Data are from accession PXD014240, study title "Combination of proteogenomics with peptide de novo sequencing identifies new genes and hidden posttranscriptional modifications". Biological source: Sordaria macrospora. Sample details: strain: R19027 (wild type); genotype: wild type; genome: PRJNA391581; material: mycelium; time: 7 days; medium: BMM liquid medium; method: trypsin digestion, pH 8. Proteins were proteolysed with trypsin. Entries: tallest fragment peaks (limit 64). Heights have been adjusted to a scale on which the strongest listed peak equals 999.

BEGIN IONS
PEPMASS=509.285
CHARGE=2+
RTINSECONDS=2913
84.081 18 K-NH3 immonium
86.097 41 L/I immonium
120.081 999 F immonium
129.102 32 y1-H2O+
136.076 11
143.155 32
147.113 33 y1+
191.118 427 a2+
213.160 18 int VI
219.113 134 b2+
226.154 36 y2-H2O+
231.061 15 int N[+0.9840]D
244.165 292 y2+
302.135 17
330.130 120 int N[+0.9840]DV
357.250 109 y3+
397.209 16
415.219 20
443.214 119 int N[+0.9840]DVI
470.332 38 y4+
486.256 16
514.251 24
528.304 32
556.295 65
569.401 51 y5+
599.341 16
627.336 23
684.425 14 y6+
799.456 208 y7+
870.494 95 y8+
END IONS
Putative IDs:
#1 FAN[+0.9840]DVILPK (confident, 99%)
Elemental formula: C48H76N10O14 | Calculated mass: 1016.5542 Da | Bonds covered: 8 of 8 | Source protein: short-chain 2-methylacyl-CoA dehydrogenase (SMACR_04665, A0A8S8ZVA9) | Residues: 69-77 | Precursor neutral mass: 1016.555 Da | Residues whose order the peaks leave open: none